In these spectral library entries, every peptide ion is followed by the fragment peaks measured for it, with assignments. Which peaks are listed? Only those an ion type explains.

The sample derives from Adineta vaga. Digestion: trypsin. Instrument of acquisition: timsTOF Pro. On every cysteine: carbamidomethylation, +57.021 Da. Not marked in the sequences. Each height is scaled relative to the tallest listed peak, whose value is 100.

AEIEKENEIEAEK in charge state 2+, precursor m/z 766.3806
314.171 62 b_3+
347.191 42 y_3+
476.235 32 y_4+
571.301 33 b_5+
589.321 47 y_5+
609.793 75 y_10++
666.334 72 y_11++
666.838 75 y_11++ isotope
700.351 35 b_6+
730.860 47 y_12++
757.372 91 p-H2O++
832.401 64 y_7+
943.443 44 b_8+
961.453 100 y_8+
1089.556 67 y_9+
Posterior probability: 99%

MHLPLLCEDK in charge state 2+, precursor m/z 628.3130
241.111 6 a_2+
251.152 2 internal-HL
269.108 35 b_2+
324.229 2 internal-LPL
373.174 3 y_3-H2O+
382.192 42 b_3+
391.181 3 y_3+
484.262 5 internal-PLLC
533.209 3 y_4-H2O+
551.213 24 y_4+
562.795 8 y_9++
592.328 4 b_5+
613.304 8 internal-PLLCE
664.298 19 y_5+
705.412 3 b_6+
728.332 10 internal-PLLCED
777.390 13 y_6+
856.425 6 y_7-H2O+
874.435 100 y_7+
987.519 35 y_8+
Posterior probability: 99%